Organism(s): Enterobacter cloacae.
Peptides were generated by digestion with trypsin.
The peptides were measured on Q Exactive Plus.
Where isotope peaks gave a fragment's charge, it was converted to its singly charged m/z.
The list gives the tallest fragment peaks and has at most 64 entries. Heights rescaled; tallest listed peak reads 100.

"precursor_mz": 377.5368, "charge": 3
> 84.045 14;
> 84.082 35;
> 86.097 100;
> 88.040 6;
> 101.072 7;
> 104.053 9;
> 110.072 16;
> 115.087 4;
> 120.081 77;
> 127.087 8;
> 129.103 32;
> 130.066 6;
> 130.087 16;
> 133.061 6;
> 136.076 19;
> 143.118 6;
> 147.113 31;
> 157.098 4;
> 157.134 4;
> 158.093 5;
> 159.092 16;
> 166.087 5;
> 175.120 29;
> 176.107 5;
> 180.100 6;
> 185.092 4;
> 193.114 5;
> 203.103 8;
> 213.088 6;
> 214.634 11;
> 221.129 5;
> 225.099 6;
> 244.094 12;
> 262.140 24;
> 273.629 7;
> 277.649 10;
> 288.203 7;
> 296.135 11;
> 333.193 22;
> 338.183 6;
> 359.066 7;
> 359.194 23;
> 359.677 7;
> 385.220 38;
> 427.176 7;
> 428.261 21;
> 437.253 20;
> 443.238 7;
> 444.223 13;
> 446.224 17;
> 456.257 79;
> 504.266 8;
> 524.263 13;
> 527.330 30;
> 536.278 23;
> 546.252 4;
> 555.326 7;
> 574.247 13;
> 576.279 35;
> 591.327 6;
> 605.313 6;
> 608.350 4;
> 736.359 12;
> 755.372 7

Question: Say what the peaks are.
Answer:
  84.045 Imm-Q-NH3
  84.082 Imm-K-NH3
  86.097 Imm-L/I
  88.040 Imm-D
  101.072 Imm-Q
  127.087 b2-NH3++
  129.103 y1-H2O+
  130.087 y1-NH3+
  147.113 y1+
  159.092 Imm-W
  193.114 b3++
  333.193 y2+
  385.220 b3+
  428.261 a4+
  443.238 y3-H2O+
  444.223 y3-NH3+
  456.257 b4+
  527.330 a5+
  555.326 b5+
  576.279 y4+

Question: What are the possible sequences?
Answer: LRDAVDQWK, probability 0.99

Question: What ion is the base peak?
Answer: The signal at m/z 86.097 is annotated Imm-L/I: the immonium ion of leucine or isoleucine.

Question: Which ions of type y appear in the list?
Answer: y1, y2 and y4.

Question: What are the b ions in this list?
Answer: b3, b4 and b5.